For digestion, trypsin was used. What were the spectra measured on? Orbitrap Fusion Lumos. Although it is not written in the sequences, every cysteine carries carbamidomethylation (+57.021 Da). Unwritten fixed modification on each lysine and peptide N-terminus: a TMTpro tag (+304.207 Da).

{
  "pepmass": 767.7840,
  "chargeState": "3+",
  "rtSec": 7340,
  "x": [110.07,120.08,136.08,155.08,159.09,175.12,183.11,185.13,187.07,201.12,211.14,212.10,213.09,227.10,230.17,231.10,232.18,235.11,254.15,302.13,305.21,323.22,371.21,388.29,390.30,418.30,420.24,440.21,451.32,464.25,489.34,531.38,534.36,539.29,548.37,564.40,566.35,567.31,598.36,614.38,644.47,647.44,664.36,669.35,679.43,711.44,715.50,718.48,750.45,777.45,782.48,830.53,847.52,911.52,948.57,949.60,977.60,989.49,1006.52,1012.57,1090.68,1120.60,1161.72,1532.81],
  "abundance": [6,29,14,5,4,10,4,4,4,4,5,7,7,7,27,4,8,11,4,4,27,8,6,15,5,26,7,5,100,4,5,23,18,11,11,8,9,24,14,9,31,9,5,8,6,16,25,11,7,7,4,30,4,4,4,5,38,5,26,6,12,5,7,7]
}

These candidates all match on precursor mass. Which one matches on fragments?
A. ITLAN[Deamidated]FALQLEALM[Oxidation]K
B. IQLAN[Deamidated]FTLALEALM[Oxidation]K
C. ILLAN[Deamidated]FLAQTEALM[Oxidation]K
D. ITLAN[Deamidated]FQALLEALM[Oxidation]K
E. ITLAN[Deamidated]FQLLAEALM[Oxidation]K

Candidate C, ILLAN[Deamidated]FLAQTEALM[Oxidation]K. Matched ions (b and y): 6 for A, 6 for B, 14 for C, 6 for D and 6 for E.

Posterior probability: 99%
What each peak is:
y1	451.32
y2	598.36
y3	711.44
y4	782.48
y5	911.52
y6	1012.57
b1	418.30
b2	531.38
b3	644.47
b4	715.50
b5	830.53
b6	977.60
b7	1090.68
b8	1161.72
y2-CH4SO	534.36
y3-CH4SO	647.44
y4-CH4SO	718.48
y5-CH4SO	847.52
y6-CH4SO	948.57
a1	390.30
a6	949.60
int. LA	185.13
int. AN[Deamidated]	187.07
int. TE-H2O	213.09
int. TE	231.10
int. TEA	302.13
imm(F)	120.08
tag ion	305.21